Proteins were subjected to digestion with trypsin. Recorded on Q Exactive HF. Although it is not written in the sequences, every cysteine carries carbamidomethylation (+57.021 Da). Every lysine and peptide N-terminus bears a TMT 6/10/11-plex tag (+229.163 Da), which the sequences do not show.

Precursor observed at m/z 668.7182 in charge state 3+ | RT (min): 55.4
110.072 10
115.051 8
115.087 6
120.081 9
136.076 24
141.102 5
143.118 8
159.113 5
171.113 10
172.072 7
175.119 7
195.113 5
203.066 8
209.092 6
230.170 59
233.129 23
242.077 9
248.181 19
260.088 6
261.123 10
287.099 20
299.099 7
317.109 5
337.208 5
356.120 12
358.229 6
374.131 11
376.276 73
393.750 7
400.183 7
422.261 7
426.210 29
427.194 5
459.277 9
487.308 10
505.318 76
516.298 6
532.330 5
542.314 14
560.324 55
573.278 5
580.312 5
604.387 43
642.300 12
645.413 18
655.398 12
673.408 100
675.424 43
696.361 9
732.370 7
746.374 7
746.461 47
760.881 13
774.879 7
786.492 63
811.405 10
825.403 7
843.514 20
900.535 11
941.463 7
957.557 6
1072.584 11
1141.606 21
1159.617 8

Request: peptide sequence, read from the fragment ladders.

The precursor sits at m/z 668.7182 with charge 3+, so the neutral mass is 2003.133 Da.

The y ions, taken from the C-terminus, build up from water plus a proton (19.018):
y1 376.276: +357.258 = K(+229.16)
y2 505.318: +129.042 = E
y3 604.387: +99.069 = V
y4 675.424: +71.037 = A
y5 746.461: +71.037 = A
MH+ exceeds the last y ion by 1257.68, corresponding to a stretch that the mass alone does not identify

b-ion series, N-terminus onward, starting at 1.007 (a proton):
b(n) 358.229: +357.222 = a mass that would fit Q, or A + G, after taking off the terminal +229.16
b(n) 459.277: +101.048 = T
b(n) 560.324: +101.047 = T
b(n) 673.408: +113.084 = L/I
b(n) 786.492: +113.084 = L/I
b(n) 843.514: +57.022 = G
b(n) 900.535: +57.021 = G
b(n) 957.557: +57.022 = G
b(n) 1072.584: +115.027 = D
b(n) 1159.617: +87.033 = S

The complement of y 746.461 lies 99.07 from b 1159.617: V

That gives <gap 357.222>TTLLGGGDSVAAVEK; these steps do not settle the rest. L is written for L/I.

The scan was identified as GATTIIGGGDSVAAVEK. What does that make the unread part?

- (tmt)-GA: calculated 357.222, observed 357.222
Its calculated mass is 2003.130 Da, and the precursor gives 2003.133.

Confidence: confident, 99%
Assigned peaks: {"int. GG": 115.05, "int. IG-28": 143.12, "int. IG": 171.11, "int. GGG": 172.07, "int. DS": 203.07, "whole tag": 230.17, "int. GDS-18": 242.08, "int. GDS": 260.09, "int. GGGD": 287.10, "int. GGDS": 317.11, "b2": 358.23, "y1": 376.28, "b3": 459.28, "y2-18": 487.31, "y2": 505.32, "a4": 532.33, "b4-18": 542.31, "b4": 560.32, "y3": 604.39, "a5": 645.41, "b5-18": 655.40, "b5": 673.41, "y4": 675.42, "y5": 746.46, "b6": 786.49, "b7": 843.51, "b8": 900.54, "b9": 957.56, "b10": 1072.58, "b11-18": 1141.61, "b11": 1159.62}